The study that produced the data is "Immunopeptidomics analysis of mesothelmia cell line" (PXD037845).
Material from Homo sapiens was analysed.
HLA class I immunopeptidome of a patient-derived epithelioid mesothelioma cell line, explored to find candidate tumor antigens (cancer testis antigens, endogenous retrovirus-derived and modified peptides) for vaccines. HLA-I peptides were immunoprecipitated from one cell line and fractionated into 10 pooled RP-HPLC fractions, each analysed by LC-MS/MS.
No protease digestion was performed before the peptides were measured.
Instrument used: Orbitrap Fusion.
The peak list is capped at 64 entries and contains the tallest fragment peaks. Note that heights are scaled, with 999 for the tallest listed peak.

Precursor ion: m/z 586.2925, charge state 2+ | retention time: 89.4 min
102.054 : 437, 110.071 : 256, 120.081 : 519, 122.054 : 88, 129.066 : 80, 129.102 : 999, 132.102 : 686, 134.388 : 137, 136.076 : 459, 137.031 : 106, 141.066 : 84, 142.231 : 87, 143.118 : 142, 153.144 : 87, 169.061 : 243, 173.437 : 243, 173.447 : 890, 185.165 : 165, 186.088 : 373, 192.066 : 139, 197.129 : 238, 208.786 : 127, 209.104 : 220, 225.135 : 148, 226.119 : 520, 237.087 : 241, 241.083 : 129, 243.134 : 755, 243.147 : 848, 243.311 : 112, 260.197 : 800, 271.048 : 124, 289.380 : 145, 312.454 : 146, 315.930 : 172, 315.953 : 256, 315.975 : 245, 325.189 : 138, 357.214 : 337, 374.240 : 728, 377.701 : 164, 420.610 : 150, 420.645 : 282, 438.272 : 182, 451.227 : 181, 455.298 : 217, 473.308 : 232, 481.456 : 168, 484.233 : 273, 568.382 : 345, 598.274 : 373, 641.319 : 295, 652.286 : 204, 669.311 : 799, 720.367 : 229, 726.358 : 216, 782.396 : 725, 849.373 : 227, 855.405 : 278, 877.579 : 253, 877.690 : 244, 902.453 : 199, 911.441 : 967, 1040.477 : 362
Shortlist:
  GQFQHALEEL (prob. 0.99)
Elemental formula: C52H78N14O17 | Error: +3.0 ppm | Intensity explained: 37% | Protein match: Microtubule-actin cross-linking factor 1, isoforms 6/7 (MACF1, O94854) | Location: 2353-2362 | Observed mass: 1170.570 Da
Fragment matches: E immonium = 102.054, H immonium = 110.071, F immonium = 120.081, y1 = 132.102, b2-NH3 = 169.061, b2 = 186.088, y2-H2O = 243.134, int(HALE) = 451.227, int(FQHA) = 484.233, b5 = 598.274, a6 = 641.319, b6-NH3 = 652.286, b6 = 669.311, b7 = 782.396, b8 = 911.441, b9 = 1040.477